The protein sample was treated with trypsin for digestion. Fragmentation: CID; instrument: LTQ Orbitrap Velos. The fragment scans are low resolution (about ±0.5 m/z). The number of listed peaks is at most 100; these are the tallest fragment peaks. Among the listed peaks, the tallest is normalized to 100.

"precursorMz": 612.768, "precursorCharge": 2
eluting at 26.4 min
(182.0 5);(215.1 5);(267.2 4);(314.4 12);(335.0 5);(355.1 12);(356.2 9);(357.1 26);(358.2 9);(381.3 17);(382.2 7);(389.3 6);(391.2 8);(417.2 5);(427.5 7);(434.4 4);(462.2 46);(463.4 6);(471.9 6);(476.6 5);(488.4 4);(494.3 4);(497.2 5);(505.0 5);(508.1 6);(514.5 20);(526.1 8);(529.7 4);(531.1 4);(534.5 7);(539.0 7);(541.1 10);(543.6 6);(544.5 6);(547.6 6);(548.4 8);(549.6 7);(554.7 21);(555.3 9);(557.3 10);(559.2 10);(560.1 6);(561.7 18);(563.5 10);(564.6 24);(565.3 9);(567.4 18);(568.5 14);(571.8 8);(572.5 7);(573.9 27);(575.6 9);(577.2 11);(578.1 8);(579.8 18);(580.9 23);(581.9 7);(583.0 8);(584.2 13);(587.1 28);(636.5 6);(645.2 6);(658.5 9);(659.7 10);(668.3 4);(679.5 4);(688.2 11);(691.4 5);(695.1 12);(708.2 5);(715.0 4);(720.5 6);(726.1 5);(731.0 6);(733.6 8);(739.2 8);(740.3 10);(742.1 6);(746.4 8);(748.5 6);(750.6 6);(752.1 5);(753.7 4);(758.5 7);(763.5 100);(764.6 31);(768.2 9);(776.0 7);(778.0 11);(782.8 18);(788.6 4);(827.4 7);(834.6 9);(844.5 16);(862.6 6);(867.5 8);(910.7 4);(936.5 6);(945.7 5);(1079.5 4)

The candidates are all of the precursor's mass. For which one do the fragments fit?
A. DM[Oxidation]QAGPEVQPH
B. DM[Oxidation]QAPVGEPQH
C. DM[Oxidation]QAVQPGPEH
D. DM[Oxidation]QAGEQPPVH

Answer: B, DM[Oxidation]QAPVGEPQH.

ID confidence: confident
What each peak is: {"y7": 763.5, "b4": 462.2, "y7 M+1": 764.6, "y5": 567.4, "y3": 381.3, "b8": 844.5, "y10^2": 555.3, "b6": 658.5, "y8": 834.6, "b3": 391.2, "y7-NH3": 746.4, "b8-NH3": 827.4, "b4 M+1": 463.4, "y2-NH3": 267.2, "a4": 434.4}